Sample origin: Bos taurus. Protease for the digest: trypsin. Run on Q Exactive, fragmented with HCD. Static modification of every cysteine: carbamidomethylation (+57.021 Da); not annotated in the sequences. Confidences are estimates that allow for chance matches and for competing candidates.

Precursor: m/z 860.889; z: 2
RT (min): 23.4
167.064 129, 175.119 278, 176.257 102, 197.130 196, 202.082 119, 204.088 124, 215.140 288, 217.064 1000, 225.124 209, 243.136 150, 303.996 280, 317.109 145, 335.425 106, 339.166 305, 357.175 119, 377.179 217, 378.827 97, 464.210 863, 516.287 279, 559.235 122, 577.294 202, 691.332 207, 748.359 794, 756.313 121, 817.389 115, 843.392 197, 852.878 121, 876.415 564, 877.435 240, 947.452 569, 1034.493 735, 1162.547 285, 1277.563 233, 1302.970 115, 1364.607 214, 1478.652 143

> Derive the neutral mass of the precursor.
Computed: 1719.763 Da. Method: (m/z − 1.00728) × 2.

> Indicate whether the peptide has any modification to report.
The answer is no.

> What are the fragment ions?
175.119  y1 +R
377.179  y3 +SD
464.210  y4 +S
577.294  y5 +I
691.332  y6 +N
748.359  y7 +G
876.415  y8 +Q
947.452  y9 +A
1034.493  y10 +S
1162.547  y11 +Q
1277.563  y12 +D
1364.607  y13 +S
1478.652  y14 +N
243.136  b2 +EI
357.175  b3 +N
559.235  b5 +SD
225.124  b2-H2O
339.166  b3-H2O
756.313  b7-H2O
215.140  a2
202.082  int(NS)
317.109  int(NSD)

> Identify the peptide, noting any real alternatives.
1) EINSDQSAQGNISSDR (0.99)